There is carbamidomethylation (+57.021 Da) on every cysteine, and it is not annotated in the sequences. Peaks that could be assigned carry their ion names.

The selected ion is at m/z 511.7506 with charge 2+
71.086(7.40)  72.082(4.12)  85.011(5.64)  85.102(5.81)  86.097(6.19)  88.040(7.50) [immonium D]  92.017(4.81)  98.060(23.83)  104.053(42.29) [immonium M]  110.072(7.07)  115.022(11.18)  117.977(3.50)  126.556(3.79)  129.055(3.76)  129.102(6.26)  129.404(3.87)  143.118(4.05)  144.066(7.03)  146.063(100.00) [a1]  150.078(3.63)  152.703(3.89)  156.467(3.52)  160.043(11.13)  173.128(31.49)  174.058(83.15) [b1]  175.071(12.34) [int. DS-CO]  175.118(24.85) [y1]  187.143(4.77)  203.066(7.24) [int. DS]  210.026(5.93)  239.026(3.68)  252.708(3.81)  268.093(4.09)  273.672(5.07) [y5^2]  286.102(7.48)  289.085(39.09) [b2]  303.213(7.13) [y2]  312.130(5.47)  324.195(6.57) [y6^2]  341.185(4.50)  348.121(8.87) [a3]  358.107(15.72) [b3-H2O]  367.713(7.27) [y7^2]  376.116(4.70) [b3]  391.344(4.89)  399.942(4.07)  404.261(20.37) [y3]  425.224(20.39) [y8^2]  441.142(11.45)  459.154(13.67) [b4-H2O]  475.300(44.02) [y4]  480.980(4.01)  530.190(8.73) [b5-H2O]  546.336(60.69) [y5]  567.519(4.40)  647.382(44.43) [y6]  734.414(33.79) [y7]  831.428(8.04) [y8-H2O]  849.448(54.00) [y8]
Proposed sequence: (ac)-MDSTAATKR, near certain
Mods: acetylation on the N-terminus
Calculated mass: 1021.4862 Da
Precursor mass error: +0.4 ppm
Intensity explained: 75%
Cleavages seen: 8 of 8
Observed mass: 1021.487 Da
Order taken from the database: none

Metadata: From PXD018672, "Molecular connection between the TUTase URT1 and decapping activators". The analysed material came from Arabidopsis thaliana. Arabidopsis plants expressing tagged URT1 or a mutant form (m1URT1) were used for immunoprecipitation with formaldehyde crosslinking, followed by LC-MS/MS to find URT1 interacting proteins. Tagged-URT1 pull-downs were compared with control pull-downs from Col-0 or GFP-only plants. Proteins were cut into peptides with trypsin.